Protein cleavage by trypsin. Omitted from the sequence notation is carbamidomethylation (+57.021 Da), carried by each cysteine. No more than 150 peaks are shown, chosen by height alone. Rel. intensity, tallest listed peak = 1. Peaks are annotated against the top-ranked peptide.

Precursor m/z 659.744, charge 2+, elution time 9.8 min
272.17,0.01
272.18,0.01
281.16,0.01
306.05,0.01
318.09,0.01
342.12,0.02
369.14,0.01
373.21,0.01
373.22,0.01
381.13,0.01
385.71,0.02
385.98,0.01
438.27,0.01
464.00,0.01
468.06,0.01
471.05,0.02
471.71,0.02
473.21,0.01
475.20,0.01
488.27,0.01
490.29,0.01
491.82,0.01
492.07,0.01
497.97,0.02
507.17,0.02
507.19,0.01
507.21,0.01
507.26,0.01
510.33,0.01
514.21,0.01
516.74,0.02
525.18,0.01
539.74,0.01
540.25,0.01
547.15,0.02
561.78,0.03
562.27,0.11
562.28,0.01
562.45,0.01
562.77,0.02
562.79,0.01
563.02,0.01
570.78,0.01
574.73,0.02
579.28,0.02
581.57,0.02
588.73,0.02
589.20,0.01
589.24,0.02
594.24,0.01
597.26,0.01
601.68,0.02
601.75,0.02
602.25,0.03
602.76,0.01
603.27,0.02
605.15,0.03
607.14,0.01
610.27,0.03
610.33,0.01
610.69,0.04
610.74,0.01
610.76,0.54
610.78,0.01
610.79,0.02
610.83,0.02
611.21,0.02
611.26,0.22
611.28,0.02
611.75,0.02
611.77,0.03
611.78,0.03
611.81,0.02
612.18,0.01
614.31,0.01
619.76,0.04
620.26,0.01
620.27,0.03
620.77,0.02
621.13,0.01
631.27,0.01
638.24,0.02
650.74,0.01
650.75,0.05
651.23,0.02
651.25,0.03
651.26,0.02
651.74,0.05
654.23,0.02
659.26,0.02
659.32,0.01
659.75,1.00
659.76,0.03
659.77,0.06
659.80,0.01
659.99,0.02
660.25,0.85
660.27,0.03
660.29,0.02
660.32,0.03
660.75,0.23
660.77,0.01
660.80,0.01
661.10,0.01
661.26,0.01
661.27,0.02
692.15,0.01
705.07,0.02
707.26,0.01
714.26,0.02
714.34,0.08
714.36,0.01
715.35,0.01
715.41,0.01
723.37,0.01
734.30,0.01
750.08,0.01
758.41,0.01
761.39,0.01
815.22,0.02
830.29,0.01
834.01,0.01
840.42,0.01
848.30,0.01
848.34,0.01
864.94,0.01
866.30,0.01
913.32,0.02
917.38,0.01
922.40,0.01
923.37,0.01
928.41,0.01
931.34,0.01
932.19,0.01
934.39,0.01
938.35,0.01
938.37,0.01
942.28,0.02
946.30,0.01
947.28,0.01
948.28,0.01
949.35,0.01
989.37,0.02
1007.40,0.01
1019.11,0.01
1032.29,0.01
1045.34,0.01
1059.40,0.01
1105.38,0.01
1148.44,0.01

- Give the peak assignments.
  {"659.75": "prec++", "610.76": "prec-H3PO4++", "714.34": "y6", "605.15": "b5", "651.23": "prec-NH3++", "507.17": "b5-H3PO4", "650.74": "prec-H2O++", "848.30": "b8-H3PO4", "938.37": "y8", "381.13": "b3", "949.35": "b9-H3PO4", "1105.38": "y9", "373.22": "y3", "272.18": "y2", "1007.40": "y9-H3PO4", "715.35": "y6 isotope"}

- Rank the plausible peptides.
  RGS[+79.9663]GS[+79.9663]PEDTPR (0.98)

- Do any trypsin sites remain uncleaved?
  1 (after R1).

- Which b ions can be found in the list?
  b3 and b5.

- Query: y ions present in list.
  y2, y3, y6, y8 and y9.

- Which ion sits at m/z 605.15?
  m/z 605.15 corresponds to b5, i.e. the first 5 residues (RGSGS), charge 1+.